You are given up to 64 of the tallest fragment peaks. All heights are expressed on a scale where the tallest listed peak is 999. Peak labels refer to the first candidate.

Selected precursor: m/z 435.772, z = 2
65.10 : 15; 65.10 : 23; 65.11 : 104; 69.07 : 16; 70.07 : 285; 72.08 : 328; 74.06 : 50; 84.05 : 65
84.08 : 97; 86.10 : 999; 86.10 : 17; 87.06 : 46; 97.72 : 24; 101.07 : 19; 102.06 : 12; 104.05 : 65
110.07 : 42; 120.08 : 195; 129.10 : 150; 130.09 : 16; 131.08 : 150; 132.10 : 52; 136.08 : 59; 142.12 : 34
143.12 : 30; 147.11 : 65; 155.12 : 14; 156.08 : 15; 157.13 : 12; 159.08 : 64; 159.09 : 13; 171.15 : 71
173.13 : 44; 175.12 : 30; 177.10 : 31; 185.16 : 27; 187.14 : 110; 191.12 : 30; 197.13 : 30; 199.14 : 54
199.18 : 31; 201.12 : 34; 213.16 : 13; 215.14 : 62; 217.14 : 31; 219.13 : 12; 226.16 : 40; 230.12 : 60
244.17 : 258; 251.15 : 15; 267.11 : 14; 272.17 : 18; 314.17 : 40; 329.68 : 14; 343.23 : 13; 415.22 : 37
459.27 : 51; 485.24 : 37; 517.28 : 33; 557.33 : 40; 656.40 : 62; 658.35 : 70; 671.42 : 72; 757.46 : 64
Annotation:
| m/z | ion |
|---|---|
| 70.07 | immonium P |
| 72.08 | immonium V |
| 74.06 | immonium T |
| 84.08 | immonium K-NH3 |
| 86.10 | immonium L/I |
| 129.10 | y1-H2O |
| 130.09 | y1-NH3 |
| 147.11 | y1 |
| 171.15 | int(VV-CO) |
| 173.13 | int(TV-CO) |
| 187.14 | a2 |
| 197.13 | b2-H2O |
| 199.14 | int(VV) |
| 201.12 | int(TV) |
| 215.14 | b2 |
| 226.16 | y2-H2O |
| 244.17 | y2 |
| 314.17 | int(VDV) |
| 343.23 | y3 |
| 415.22 | int(TVDV) |
| 557.33 | y5 |
| 656.40 | y6 |
| 757.46 | y7 |
ID: ITVDVVPK
Reliability: 98%
Mods: none
Theoretical neutral mass: 869.5222 Da
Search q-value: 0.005
Observed mass: 869.529 Da

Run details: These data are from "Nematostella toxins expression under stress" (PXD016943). Species of origin: Nematostella vectensis. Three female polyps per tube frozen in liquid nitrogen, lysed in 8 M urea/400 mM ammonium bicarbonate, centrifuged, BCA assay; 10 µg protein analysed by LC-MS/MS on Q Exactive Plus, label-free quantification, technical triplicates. Conditions of this sample: material: whole polyps (3 females pooled); strain: North Carolina population; treatment: control (20 °C, normal conditions). The sample was digested using trypsin. Fragmentation type: HCD.